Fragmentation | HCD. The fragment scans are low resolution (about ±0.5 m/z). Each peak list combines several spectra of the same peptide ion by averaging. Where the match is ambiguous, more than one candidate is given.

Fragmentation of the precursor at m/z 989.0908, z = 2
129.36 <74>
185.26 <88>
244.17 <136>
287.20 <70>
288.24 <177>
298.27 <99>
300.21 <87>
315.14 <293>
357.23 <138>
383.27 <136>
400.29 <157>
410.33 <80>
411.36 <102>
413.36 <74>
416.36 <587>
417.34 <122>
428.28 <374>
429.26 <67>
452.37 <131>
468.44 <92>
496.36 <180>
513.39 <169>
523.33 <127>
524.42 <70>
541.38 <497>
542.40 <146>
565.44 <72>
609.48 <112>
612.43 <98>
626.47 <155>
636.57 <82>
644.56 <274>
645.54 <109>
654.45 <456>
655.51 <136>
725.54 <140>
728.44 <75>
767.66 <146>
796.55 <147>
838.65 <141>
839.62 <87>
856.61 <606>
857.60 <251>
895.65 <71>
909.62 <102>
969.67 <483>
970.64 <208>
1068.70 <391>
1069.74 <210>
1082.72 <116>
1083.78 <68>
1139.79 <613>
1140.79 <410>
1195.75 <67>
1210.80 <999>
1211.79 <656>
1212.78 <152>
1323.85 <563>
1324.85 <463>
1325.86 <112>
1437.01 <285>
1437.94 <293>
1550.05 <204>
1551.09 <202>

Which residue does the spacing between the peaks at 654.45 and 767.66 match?
The interval measures 113.21 and matches leucine or isoleucine (L/I), residue mass 113.08.

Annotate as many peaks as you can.
m/z 416.36: y3 +IRK
m/z 644.56: y5 +LD
m/z 856.61: y7 +PD
m/z 969.67: y8 +L
m/z 1068.70: y9 +V
m/z 1139.79: y10 +A
m/z 1210.80: y11 +A
m/z 1323.85: y12 +I
m/z 1437.01: y13 +L
m/z 1550.05: y14 +L
m/z 244.17: b3 +GAD
m/z 315.14: b4 +A
m/z 428.28: b5 +I
m/z 541.38: b6 +L
m/z 654.45: b7 +L
m/z 767.66: b8 +I
m/z 838.65: b9 +A
m/z 909.62: b10 +A
m/z 410.33: b5-H2O
m/z 523.33: b6-H2O
m/z 636.57: b7-H2O
m/z 287.20: a4
m/z 400.29: a5
m/z 513.39: a6 or y4-H2O
m/z 626.47: a7 or y5-H2O
m/z 417.34: y3 iso1
m/z 429.26: b5 iso1
m/z 542.40: b6 iso1
m/z 645.54: y5 iso1
m/z 655.51: b7 iso1
m/z 839.62: b9 iso1
m/z 857.60: y7 iso1
m/z 970.64: y8 iso1
m/z 1069.74: y9 iso1
m/z 1140.79: y10 iso1
m/z 1211.79: y11 iso1
m/z 1324.85: y12 iso1
m/z 1437.94: y13 iso1
m/z 1551.09: y14 iso1

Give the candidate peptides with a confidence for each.
GADAILLIAAVLPDLDIRK
Est. probability: 0.99
Could also be: -

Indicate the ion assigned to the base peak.
m/z 1210.80 is labelled y11, which refers to the last 11 residues (AAVLPDLDIRK), charge 1+.

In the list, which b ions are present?
b3, b4, b5, b6, b7, b8, b9 and b10.